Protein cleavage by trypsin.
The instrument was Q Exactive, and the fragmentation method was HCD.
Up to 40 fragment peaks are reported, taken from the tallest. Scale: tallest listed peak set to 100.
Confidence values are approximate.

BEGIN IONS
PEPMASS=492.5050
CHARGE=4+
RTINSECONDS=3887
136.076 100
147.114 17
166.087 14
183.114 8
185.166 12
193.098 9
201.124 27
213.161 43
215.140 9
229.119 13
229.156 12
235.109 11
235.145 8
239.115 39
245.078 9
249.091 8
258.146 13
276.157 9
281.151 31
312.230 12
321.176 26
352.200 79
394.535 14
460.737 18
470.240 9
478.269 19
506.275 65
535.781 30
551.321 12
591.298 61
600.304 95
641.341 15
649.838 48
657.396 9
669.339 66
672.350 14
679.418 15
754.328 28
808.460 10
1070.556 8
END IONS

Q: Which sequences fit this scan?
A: THLPGYVEDFEKFKEK (0.99)

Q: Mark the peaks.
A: y1 at 147.114; y2 at 276.157; y4 at 551.321; y5 at 679.418; y6 at 808.460; y7^2+ at 478.269; y8 at 1070.556; y8^2+ at 535.781; y9^2+ at 600.304; y10^2+ at 649.838; b2 at 239.115; b3 at 352.200; b5 at 506.275; b6 at 669.339; y2-H2O at 258.146; y9-H2O^2+ at 591.298; a6 at 641.341; int VE-CO at 201.124; int VE at 229.119; int ED at 245.078; imm. Y at 136.076

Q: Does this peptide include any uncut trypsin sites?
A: Missed sites: 2, after K12 and K14.